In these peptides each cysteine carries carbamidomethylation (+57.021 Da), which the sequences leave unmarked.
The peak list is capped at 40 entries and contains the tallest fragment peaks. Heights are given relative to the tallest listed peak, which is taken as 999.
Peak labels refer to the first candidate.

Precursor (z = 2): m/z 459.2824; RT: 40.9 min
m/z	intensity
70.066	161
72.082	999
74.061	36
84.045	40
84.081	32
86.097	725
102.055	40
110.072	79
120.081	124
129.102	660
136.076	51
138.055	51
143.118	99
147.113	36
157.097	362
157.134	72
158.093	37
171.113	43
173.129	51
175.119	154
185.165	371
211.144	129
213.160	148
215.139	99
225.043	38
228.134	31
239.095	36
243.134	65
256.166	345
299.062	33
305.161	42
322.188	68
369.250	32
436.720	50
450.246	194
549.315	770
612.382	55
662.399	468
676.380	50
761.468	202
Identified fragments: imm. V at 72.082 | imm. Q-NH3 at 84.045 | imm. L/I at 86.097 | imm. F at 120.081 | a2 at 129.102 | b2 at 157.097 | y1-NH3 at 158.093 | y1 at 175.119 | internal VI-CO at 185.165 | internal VI at 213.160 | internal VQ at 228.134 | b3 at 256.166 | y2-NH3 at 305.161 | y2 at 322.188 | b4 at 369.250 | y3 at 450.246 | y4 at 549.315 | y5 at 662.399 | y6 at 761.468
Potential peptides:
- GVVIVQFR | 0.99
Modified residues: none
Calculated monoisotopic mass: 916.5494 Da
Precursor mass error: +0.9 ppm
Intensity explained: 82%
Bond coverage: 6 of 7
Order not shown by the fragments: G1-V2

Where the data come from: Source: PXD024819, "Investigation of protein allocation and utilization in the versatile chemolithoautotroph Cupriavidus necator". The origin of the sample is Cupriavidus necator H16. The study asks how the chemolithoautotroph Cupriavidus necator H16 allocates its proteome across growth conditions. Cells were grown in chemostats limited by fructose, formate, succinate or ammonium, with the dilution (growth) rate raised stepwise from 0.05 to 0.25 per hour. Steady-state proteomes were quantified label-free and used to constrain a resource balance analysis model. Sample conditions: strain: H16 (DSM 428); genome: GCA_000009285.2; material: whole cells; setting: chemostat steady state; medium: minimal medium, ammonium limitation (fructose carbon source); dilution rate: 0.25 per hour. The digestion used trypsin. Mass spectrometer: Q Exactive HF. Fragmentation method: HCD.